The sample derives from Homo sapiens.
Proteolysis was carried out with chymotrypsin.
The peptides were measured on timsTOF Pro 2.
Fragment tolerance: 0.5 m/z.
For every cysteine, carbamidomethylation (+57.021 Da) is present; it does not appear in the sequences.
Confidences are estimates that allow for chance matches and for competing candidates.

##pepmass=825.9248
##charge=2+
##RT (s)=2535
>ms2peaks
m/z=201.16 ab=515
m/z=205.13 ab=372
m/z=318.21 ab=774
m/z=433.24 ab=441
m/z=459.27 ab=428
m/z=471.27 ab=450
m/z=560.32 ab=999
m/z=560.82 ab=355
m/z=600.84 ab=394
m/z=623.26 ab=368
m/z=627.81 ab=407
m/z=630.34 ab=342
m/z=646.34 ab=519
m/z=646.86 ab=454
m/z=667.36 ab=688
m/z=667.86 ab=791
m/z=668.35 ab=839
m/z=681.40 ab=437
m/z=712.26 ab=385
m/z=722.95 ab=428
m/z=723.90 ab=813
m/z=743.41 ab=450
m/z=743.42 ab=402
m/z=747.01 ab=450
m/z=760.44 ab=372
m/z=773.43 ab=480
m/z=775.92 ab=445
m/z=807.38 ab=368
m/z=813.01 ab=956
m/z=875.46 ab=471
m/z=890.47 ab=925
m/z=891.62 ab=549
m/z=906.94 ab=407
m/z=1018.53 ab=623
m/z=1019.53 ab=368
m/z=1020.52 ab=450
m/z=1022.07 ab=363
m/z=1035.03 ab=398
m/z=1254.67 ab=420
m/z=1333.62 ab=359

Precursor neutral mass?
Taking the proton mass 1.00728 off the m/z and then multiplying by 2 gives 1649.835 Da.

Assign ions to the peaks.
y1	205.13
y2	318.21
y3	433.24
b6	630.34
b7	743.41
b8	890.47
b9	1018.53
b12	1333.62
b12^2+	667.36
b13^2+	723.90
b8 iso1	891.62
b9 iso1	1019.53

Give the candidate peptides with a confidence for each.
GVRTTDIFQTVDLW (99%)